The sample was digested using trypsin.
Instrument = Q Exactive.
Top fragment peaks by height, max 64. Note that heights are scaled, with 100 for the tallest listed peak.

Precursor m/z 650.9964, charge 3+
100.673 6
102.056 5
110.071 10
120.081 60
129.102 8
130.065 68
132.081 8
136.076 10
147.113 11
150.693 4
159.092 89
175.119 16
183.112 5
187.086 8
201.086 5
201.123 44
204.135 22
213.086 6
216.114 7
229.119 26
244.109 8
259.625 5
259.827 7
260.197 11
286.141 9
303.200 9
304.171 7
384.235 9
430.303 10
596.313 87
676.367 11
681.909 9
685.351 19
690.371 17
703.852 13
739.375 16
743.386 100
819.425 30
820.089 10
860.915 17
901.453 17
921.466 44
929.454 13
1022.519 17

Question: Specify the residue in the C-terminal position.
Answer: Lysine, i.e. K.

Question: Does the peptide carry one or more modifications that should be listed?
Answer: None.

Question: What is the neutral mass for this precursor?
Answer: Neutral mass: 1949.967 Da; formula: (m/z − 1.00728) × 3.

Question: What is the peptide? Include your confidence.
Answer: {"RLNPDFWTGSTMDGILK": "99%"}

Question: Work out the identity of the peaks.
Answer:
120.081  Imm-F
129.102  y1-H2O
147.113  y1
159.092  Imm-W
213.086  PD internal
260.197  y2
286.141  DGI internal
384.235  b3
430.303  y4
596.313  b5
676.367  y6
743.386  b6
921.466  y9
929.454  b7
1022.519  y10

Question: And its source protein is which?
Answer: MIP05510p (CG12973, Q9VP43), residues 329 to 345.

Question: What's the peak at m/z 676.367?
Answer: The peak at m/z 676.367 is assigned to y6, which represents the last 6 residues (MDGILK), charge 1+.

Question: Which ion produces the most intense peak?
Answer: m/z 743.386: b6, the first 6 residues (RLNPDF), charge 1+.